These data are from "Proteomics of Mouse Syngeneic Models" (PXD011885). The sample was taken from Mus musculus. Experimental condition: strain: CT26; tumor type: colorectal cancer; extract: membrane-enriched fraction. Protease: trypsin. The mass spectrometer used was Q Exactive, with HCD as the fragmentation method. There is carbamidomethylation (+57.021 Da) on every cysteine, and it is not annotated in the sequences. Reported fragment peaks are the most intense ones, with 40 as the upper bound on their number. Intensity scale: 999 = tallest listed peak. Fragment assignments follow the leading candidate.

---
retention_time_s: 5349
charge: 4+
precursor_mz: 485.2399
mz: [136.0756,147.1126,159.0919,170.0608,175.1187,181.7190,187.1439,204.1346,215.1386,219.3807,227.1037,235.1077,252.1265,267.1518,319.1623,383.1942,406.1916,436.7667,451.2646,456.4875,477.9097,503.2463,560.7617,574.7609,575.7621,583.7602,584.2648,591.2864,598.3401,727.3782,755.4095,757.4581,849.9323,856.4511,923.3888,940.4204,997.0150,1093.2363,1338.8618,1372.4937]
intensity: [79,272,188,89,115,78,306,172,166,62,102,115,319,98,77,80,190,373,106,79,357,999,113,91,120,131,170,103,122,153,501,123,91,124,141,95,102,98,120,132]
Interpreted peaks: 147.1126 is y1; 204.1346 is y2; 319.1623 is y3; 406.1916 is y4; 503.2463 is y5; 252.1265 is y5(2+); 940.4204 is b7; 583.7602 is b9(2+); 923.3888 is b7-17; 574.7609 is b9-18(2+); 383.1942 is int PEVG; 159.0919 is imm(W); 584.2648 is b9(2+) M+1
ID: QFHFHGWPEVGIPSDGK - 90%
Modifications: none
Formula: C91H124N24O24
Precursor mass error: +4.4 ppm
Explained intensity: 42%
Backbone bonds with an ion: 7 of 16
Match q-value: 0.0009
Protein match: Receptor-type tyrosine-protein phosphatase alpha (Ptpra, P18052)
Position in protein: 718-734
Measured neutral mass: 1936.930 Da